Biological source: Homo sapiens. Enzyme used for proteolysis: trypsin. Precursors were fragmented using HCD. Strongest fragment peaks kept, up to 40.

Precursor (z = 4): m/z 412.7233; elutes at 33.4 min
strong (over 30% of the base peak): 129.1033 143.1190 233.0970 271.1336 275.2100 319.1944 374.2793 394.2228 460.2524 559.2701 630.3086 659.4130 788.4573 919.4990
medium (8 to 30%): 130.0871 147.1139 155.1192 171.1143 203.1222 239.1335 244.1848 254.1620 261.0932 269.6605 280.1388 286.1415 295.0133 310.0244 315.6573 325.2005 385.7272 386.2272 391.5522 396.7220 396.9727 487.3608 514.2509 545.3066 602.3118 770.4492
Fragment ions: 147.1139 = y1 +K; 275.2100 = y2 +K; 374.2793 = y3 +V; 487.3608 = y4 +L; 244.1848 = y4^2+; 659.4130 = y6 +GD; 788.4573 = y7 +E; 919.4990 = y8 +M; 460.2524 = y8^2+; 545.3066 = y10^2+ +AV; 254.1620 = b2 +RP; 325.2005 = b3 +A; 559.2701 = b5 +SM[Oxidation]; 280.1388 = b5^2+; 630.3086 = b6 +A; 315.6573 = b6^2+; 129.1033 = y1-18; 130.0871 = y1-17; 770.4492 = y7-18; 385.7272 = y7-18^2+; 394.2228 = b4-18; 271.1336 = b5-18^2+; 602.3118 = a6; 396.7220 = parent-64^4+; 143.1190 = internal AV-28; 171.1143 = internal AV; 233.0970 = internal ME-28; 261.0932 = internal ME; 286.1415 = internal GDL; 396.9727 = parent-64^4+ 13C
Call: RPASM[Oxidation]AVMEGDLVKK
Match confidence: confident, 99%
Elemental formula: C69H122N20O22S2; Calculated mass: 1646.8484 Da; Error: +9.5 ppm; Taxon: Homo sapiens; Measured neutral mass: 1646.864 Da; Residues whose order the peaks leave open: R1-P2, S4-M5, G10-D11